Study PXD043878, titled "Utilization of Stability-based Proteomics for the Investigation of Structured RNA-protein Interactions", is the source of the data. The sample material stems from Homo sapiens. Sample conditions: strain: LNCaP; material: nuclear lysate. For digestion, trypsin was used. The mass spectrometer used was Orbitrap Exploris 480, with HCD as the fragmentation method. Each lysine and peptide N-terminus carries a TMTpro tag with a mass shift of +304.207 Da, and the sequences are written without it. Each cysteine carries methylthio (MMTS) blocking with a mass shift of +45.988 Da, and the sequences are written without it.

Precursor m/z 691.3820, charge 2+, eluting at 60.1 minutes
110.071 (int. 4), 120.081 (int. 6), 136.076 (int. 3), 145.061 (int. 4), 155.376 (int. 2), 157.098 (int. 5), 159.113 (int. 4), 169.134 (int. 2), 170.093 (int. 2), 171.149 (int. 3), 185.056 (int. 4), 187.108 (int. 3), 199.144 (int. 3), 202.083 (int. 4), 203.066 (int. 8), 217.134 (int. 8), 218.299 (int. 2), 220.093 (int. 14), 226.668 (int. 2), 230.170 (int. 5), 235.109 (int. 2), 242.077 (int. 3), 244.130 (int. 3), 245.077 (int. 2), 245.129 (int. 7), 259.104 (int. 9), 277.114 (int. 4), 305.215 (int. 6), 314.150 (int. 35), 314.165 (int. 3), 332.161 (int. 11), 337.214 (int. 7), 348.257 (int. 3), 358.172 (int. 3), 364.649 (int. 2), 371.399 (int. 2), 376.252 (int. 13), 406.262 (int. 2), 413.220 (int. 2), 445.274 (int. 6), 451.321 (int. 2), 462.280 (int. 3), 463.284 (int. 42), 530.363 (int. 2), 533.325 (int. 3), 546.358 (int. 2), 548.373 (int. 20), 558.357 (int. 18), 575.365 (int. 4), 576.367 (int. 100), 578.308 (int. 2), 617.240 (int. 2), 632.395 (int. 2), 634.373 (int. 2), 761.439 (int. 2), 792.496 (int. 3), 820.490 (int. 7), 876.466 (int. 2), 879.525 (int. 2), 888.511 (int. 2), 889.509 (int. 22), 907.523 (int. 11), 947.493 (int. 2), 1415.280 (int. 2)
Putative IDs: {"ASIPFSVVGSN": "99%"}
Mods: only the fixed ones
Chemical formula: C56[13C]7H101N13[15N]2O19
Theoretical neutral mass: 1380.7574 Da
Precursor error: -5.7 ppm
Share of listed intensity explained: 83%
Precursor neutral mass: 1380.749 Da
Order not fixed by the main ion series: P4-F5, S10-N11
Fragment assignments: {"120.081": "imm F", "145.061": "internal-GS", "157.098": "internal-VG", "159.113": "internal-SV-CO", "171.149": "internal-VV-CO", "187.108": "internal-SV", "199.144": "internal-VV", "202.083": "y2-H2O", "203.066": "y2-NH3", "217.134": "internal-PF-CO", "220.093": "y2", "235.109": "internal-FS", "244.130": "internal-VGS", "245.129": "internal-PF", "259.104": "y3-H2O", "277.114": "y3", "305.215": "intact tag", "314.150": "internal-PFS-H2O", "332.161": "internal-PFS", "348.257": "a1", "358.172": "y4-H2O", "376.252": "b1", "445.274": "b2-H2O", "463.284": "b2", "548.373": "a3", "558.357": "b3-H2O", "576.367": "b3", "792.496": "a5", "820.490": "b5", "879.525": "a6", "889.509": "b6-H2O", "907.523": "b6"}